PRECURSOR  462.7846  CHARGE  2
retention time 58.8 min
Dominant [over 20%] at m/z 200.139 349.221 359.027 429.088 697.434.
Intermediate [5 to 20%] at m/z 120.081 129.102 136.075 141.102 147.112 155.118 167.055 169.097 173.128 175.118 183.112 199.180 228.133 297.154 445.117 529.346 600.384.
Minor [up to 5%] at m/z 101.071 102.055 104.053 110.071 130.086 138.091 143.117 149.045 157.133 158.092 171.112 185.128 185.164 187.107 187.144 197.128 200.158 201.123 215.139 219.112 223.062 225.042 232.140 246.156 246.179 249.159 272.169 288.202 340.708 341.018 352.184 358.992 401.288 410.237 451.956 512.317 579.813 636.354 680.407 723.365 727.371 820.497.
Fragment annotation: 697.434 is y6, 200.139 is a2, 349.221 is y6^2+, 600.384 is y5, 529.346 is y4, 141.102 is internal-PA-CO, 175.118 is y1, 228.133 is b2, 169.097 is internal-PA, 297.154 is internal-PAQ, 410.237 is internal-LPAQ, 101.071 is imm Q, 401.288 is y3, 680.407 is y6-NH3, 158.092 is y1-NH3, 340.708 is y6-NH3^2+, 288.202 is y2, 512.317 is y4-NH3
Leading candidate: NLPAQLIR - 0.99
Chemical formula: C41H73N13O11
Error: -0.7 ppm
Matched intensity: 50%
Backbone bonds with an ion: 6 of 7
Residues whose order the peaks leave open: N1-L2

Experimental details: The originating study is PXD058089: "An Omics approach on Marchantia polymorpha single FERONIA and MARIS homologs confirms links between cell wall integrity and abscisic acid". Organism: Marchantia polymorpha. Proteolysis was carried out with trypsin. For these measurements the instrument was Q Exactive Plus and fragmentation was done by HCD.